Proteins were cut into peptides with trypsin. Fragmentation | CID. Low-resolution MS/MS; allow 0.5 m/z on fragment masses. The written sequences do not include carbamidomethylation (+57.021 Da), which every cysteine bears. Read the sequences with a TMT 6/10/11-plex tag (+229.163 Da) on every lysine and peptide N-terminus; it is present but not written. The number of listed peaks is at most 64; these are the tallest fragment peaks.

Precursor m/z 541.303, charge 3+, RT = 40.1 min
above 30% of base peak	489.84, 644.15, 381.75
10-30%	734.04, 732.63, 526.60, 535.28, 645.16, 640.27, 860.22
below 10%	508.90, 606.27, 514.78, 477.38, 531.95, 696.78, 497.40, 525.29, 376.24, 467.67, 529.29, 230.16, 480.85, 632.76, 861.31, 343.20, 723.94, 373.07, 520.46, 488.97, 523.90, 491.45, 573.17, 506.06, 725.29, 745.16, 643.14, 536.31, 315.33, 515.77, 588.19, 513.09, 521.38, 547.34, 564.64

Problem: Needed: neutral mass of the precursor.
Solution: A neutral mass of 1620.887 Da follows from (m/z − 1.00728) × 3.

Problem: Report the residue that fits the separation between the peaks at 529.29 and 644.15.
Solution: The gap amounts to 114.86; the matching residue is aspartate (D) at residue mass 115.03.

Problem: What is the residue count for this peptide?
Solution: It has 9 residues.

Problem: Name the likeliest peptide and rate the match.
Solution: {"IWDTDRETK": "99%"}

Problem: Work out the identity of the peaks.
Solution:
343.20	b1
376.24	y1
381.75	y4²⁺
477.38	y2
489.84	y6²⁺
508.90	b6²⁺
529.29	b2
535.28	p-H2O³⁺
606.27	y3
640.27	y8²⁺
644.15	b3
645.16	b3 iso1
860.22	b5
861.31	b5 iso1